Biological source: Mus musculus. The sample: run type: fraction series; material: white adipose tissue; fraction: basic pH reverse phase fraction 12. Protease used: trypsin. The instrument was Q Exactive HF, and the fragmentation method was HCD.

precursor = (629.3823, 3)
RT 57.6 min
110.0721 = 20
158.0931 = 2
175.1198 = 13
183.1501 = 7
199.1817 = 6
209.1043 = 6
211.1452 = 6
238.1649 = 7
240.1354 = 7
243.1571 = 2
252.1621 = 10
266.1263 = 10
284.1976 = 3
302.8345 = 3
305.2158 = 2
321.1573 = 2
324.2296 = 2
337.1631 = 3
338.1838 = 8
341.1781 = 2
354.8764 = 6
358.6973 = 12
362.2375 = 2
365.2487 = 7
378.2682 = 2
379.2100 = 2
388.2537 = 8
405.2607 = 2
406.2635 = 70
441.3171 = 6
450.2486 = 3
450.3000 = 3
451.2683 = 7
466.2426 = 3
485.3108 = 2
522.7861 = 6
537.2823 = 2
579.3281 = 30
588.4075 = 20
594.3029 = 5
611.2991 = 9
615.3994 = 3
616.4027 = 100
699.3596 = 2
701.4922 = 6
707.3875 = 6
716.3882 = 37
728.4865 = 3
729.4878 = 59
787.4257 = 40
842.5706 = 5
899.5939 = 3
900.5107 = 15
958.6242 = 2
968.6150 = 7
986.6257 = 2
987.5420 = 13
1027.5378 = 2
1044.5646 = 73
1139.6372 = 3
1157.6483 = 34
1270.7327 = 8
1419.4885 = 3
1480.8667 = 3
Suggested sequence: [TMTpro]-TPILLGSLAHQIYR
ID confidence: confident
Chemical formula: C81[13C]7H145N21[15N]2O22; Mass error: +7.4 ppm; Intensity explained: 86%; Protein: 3-hydroxyisobutyrate dehydrogenase, mitochondrial (Hibadh, Q99L13); Precursor neutral mass: 1885.125 Da; Stretches of unproven order: P2-I3
Ions assigned: {"110.0721": "imm. H", "158.0931": "y1-NH3", "175.1198": "y1", "183.1501": "internal-PI-CO", "209.1043": "internal-AH", "211.1452": "internal-PI", "266.1263": "internal-HQ", "284.1976": "internal-LLG", "305.2158": "intact tag", "321.1573": "y2-NH3", "324.2296": "internal-PIL", "337.1631": "internal-AHQ", "338.1838": "y2", "358.6973": "y5++", "378.2682": "a1", "379.2100": "internal-HQI", "406.2635": "b1", "450.2486": "internal-LAHQ", "451.2683": "y3", "485.3108": "b2-H2O", "522.7861": "y9++", "579.3281": "y4", "588.4075": "a3", "616.4027": "b3", "699.3596": "y5-NH3", "701.4922": "a4", "716.3882": "y5", "729.4878": "b4", "787.4257": "y6", "842.5706": "b5", "899.5939": "b6", "900.5107": "y7", "958.6242": "a7", "968.6150": "b7-H2O", "986.6257": "b7", "987.5420": "y8", "1027.5378": "y9-NH3", "1044.5646": "y9", "1139.6372": "y10-H2O", "1157.6483": "y10", "1270.7327": "y11", "1480.8667": "y13"}